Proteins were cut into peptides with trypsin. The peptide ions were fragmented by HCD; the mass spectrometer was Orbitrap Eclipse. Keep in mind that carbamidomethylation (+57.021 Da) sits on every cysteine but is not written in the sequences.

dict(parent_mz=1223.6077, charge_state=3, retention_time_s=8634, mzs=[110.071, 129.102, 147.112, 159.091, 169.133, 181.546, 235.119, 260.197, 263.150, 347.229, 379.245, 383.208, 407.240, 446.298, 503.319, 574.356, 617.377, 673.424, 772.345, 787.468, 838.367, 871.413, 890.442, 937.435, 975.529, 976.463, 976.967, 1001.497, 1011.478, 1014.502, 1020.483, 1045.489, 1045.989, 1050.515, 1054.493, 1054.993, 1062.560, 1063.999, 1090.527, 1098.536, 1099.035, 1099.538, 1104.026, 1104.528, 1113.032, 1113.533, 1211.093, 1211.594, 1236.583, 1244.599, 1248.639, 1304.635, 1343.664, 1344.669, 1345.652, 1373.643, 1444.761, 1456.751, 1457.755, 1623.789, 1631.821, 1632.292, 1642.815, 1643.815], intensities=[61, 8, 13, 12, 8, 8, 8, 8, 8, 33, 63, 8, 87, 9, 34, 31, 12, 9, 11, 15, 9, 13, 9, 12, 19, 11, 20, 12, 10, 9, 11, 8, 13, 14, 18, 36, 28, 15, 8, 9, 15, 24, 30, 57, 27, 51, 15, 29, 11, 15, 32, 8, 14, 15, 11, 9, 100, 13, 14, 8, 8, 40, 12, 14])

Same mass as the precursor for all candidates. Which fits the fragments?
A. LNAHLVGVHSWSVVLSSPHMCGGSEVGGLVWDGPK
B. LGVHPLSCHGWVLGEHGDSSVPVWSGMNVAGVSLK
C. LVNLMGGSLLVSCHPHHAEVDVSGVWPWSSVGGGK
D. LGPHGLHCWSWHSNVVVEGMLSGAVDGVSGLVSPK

B fits best.

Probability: 99%
Peak labels: immonium H at 110.071, y1-H2O+ at 129.102, y1+ at 147.112, immonium W at 159.091, int(HP) at 235.119, y2+ at 260.197, y3+ at 347.229, a4+ at 379.245, int(PVW) at 383.208, b4+ at 407.240, y4+ at 446.298, y5+ at 503.319, y6+ at 574.356, b6+ at 617.377, y7+ at 673.424, y8+ at 787.468, b16++ at 890.442, y10+ at 975.529, b18++ at 976.463, b18++ isotope at 976.967, b9+ at 1001.497, b20-H2O++ at 1054.493, b20-H2O++ isotope at 1054.993, y11+ at 1062.560, b21-H2O++ at 1104.026, b21-H2O++ isotope at 1104.528, b21++ at 1113.032, b21++ isotope at 1113.533, b23++ at 1211.093, b23++ isotope at 1211.594, b11+ at 1244.599, y12+ at 1248.639, b12+ at 1343.664, b12+ isotope at 1344.669, y14+ at 1444.761, b13+ at 1456.751, b13+ isotope at 1457.755, b15+ at 1642.815, b15+ isotope at 1643.815